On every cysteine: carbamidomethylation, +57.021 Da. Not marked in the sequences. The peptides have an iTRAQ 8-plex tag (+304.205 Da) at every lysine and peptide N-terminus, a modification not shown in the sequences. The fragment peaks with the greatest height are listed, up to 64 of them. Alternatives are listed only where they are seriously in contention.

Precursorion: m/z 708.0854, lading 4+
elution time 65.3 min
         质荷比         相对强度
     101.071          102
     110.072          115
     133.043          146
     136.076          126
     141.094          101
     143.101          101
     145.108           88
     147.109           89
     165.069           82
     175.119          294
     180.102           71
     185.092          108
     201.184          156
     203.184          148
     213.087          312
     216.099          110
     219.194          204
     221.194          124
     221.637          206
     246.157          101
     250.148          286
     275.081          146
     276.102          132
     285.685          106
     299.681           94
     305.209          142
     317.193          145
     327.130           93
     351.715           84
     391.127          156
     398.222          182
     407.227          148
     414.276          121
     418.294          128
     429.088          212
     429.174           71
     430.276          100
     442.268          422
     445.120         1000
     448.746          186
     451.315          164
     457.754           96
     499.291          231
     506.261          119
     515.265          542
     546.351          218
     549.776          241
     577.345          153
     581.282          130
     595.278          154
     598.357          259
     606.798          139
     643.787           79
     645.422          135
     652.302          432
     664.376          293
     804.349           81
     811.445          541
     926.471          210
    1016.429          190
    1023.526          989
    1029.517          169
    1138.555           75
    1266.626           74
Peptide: HGVSQTDCNIM[Oxidation]QDPDFSFLAAR - 99%
Chemical formula: C113[13C]7H185N34[15N]O40S2 | Theoretical neutral mass: 2828.3165 Da | Mass error: -1.4 ppm | Explained intensity: 66% | Cleavages seen: 19 of 21 | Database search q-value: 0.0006 | Observed mass: 2828.312 Da | Residues the ladder does not order: S4-Q5, I10-M11
Identified fragments: 1023.526 [y9], 515.265 [b7(2+)], 811.445 [y7], 652.302 [b9(2+)], 442.268 [b1], 213.087 [internal DP], 175.119 [y1], 664.376 [y6], 250.148 [b2(2+)], 598.357 [b3], 499.291 [b2], 926.471 [y8], 221.637 [b1(2+)], 448.746 [b6-H2O(2+)], 398.222 [b5-H2O(2+)], 1029.517 [b7], 391.127 [internal M[Oxidation]QD], 595.278 [b8(2+)], 577.345 [y5], 407.227 [b5(2+)], 133.043 [Imm-C(cam)], 275.081 [internal CN], 317.193 [y3], 305.209 [intact tag], 276.102 [internal M[Oxidation]Q], 414.276 [a1], 506.261 [b7-H2O(2+)], 110.072 [Imm-H], 216.099 [internal SQ], 185.092 [internal DP-CO], 101.071 [Imm-Q], 246.157 [y2], 430.276 [y4], 457.754 [b6(2+)], 299.681 [b3(2+)], 643.787 [b9-NH3(2+)], 1138.555 [y10], 1266.626 [y11]

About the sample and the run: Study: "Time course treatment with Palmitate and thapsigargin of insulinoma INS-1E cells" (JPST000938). The sample comes from Rattus rattus. Conditions of this sample: material: INS-1E insulinoma cells; strain: INS-1E. Proteins were subjected to digestion with trypsin. Instrument: LTQ Orbitrap Velos (fragmentation by HCD).